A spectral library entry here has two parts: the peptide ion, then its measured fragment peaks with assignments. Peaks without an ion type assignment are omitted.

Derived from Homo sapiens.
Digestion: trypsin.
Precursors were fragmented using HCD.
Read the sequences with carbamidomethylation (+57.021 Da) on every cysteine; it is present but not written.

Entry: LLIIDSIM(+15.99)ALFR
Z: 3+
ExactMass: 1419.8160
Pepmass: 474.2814
mz: [120.081, 158.093, 173.129, 175.120, 191.085, 199.181, 201.124, 203.066, 219.080, 227.176, 229.119, 295.178, 298.141, 305.162, 316.151, 322.188, 327.176, 340.260, 342.205, 383.718, 418.242, 429.236, 435.273, 453.345, 455.287, 463.188, 489.283, 506.310, 568.372, 589.348, 637.394, 653.346, 655.406, 702.434, 766.429, 789.463, 853.460, 904.490, 950.478, 968.488, 1081.577]
I: [618, 403, 421, 1754, 313, 9999, 551, 312, 308, 5961, 669, 2069, 1379, 991, 1494, 2444, 563, 1411, 765, 253, 264, 1627, 2189, 261, 294, 334, 245, 6806, 392, 6181, 589, 5546, 407, 406, 351, 1340, 942, 3415, 338, 2363, 411]
ann: ["immonium F", "y1-NH3", "SI-CO internal", "y1", "M(+15.99)A-CO internal", "a2", "SI internal", "DS internal", "M(+15.99)A internal", "b2", "ID internal", "y5-CH4SO++", "IDS-H2O internal", "y2-NH3", "IDS internal", "y2", "y5++", "b3", "IID internal", "y6++", "y3-NH3", "IIDS internal", "y3", "b4", "LIID internal", "DSIM(+15.99) internal", "y4-NH3", "y4", "b5", "y5-CH4SO", "b6-H2O", "y5", "b6", "y6-CH4SO", "y6", "y7-CH4SO", "y7", "y8-CH4SO", "y8-H2O", "y8", "y9"]
Confidence in the match: 0.99

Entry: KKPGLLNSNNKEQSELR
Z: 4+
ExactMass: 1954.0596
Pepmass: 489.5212
mz: [101.071, 129.102, 155.081, 175.118, 199.180, 202.081, 227.174, 240.169, 268.166, 288.202, 417.243, 502.260, 504.274, 507.329, 524.354, 550.767, 559.281, 594.277, 602.796, 615.302, 632.335, 651.303, 659.819, 716.355, 761.374]
I: [994, 9373, 1488, 2544, 7065, 995, 2306, 7636, 3530, 5561, 975, 2619, 4374, 1093, 3396, 789, 2899, 838, 8609, 971, 6752, 6747, 9999, 1088, 8430]
ann: ["immonium Q", "b2++", "PG internal", "y1", "LL-CO internal", "NS internal", "LL internal", "b2-NH3", "PGL internal", "y2", "y3", "y8++", "y4", "b5-NH3", "b5", "y9-NH3++", "y9++", "y10-NH3++", "y10++", "y5-NH3", "y5", "y11-NH3++", "y11++", "y12++", "y6"]
Confidence in the match: 0.99